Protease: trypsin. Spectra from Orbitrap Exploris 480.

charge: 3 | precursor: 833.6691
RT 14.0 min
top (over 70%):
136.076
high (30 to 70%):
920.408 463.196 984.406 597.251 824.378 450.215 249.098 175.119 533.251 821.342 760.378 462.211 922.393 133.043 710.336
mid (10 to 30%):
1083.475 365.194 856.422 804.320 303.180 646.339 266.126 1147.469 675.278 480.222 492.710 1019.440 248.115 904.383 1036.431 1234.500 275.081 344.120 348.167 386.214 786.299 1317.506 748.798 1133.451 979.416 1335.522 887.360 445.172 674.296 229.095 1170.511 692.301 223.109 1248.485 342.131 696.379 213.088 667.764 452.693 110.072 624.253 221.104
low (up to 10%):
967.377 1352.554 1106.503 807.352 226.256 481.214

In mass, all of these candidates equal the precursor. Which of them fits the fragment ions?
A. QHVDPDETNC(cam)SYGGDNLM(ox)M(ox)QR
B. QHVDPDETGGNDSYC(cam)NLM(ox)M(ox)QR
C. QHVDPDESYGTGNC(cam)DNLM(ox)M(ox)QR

B; QHVDPDETGGNDSYC(cam)NLM(ox)M(ox)QR.

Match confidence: 99%
Fragment assignments:
175.119,y1 +R
303.180,y2 +Q
450.215,y3 +M(ox)
597.251,y4 +M(ox)
710.336,y5 +L
824.378,y6 +N
984.406,y7 +C(cam)
492.710,y7(2+)
1147.469,y8 +Y
1234.500,y9 +S
675.278,y10(2+) +D
266.126,b2 +QH
365.194,b3 +V
480.222,b4 +D
692.301,b6 +PD
821.342,b7 +E
922.393,b8 +T
979.416,b9 +G
1036.431,b10 +G
1352.554,b13 +NDS
386.214,y3-CH4SO
533.251,y4-CH4SO
646.339,y5-CH4SO
760.378,y6-CH4SO
807.352,y6-NH3
920.408,y7-CH4SO
967.377,y7-NH3
1083.475,y8-CH4SO
1170.511,y9-CH4SO
248.115,b2-H2O
249.098,b2-NH3
348.167,b3-NH3
462.211,b4-H2O
463.196,b4-NH3
674.296,b6-H2O
804.320,b7-NH3
904.383,b8-H2O
452.693,b8-H2O(2+)
1133.451,b11-NH3
1248.485,b12-NH3
624.253,b12-H2O(2+)
1335.522,b13-NH3
667.764,b13-H2O(2+)
213.088,int. DP
229.095,int. GGN
275.081,int. C(cam)N
342.131,int. PDE
344.120,int. GGND
110.072,imm. H
133.043,imm. C(cam)
136.076,imm. Y